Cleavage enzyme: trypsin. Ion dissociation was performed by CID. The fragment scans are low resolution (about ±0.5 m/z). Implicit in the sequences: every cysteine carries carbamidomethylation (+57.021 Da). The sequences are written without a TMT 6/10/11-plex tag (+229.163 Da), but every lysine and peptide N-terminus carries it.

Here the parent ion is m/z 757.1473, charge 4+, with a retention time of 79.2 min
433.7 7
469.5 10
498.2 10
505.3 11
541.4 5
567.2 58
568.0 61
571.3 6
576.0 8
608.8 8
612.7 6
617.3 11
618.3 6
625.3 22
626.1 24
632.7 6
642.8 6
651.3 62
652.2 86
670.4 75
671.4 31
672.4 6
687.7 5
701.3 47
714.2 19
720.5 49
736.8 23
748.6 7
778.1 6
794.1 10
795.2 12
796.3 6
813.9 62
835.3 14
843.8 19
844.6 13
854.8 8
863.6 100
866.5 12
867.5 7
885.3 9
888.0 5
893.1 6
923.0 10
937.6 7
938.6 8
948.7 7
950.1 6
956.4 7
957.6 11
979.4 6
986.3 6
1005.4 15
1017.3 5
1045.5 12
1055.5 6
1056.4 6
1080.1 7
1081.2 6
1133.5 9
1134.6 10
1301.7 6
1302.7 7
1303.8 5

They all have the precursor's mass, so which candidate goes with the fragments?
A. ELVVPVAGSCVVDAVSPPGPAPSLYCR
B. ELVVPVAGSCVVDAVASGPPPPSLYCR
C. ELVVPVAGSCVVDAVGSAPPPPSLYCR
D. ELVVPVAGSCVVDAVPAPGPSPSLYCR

Answer D: ELVVPVAGSCVVDAVPAPGPSPSLYCR. The b and y ion matches total 17 for A, 16 for B, 16 for C and 19 for D.

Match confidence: secure, 99%
Peak labels:
| m/z | ion |
|---|---|
| 469.5 | b7²⁺ |
| 498.2 | y3 |
| 567.2 | y10²⁺ |
| 571.3 | b3 |
| 651.3 | y12²⁺ |
| 670.4 | b4 |
| 671.4 | b4+i |
| 701.3 | y13²⁺ |
| 720.5 | b12²⁺ |
| 736.8 | y14²⁺ |
| 794.1 | y15²⁺ |
| 795.2 | y6 |
| 796.3 | y6+i |
| 813.9 | b14²⁺ |
| 843.8 | y16²⁺ |
| 866.5 | b6 |
| 867.5 | b6+i |
| 893.1 | y17²⁺ |
| 937.6 | b7 |
| 979.4 | y8 |
| 1045.5 | y20²⁺ |
| 1133.5 | y10 |
| 1301.7 | y12 |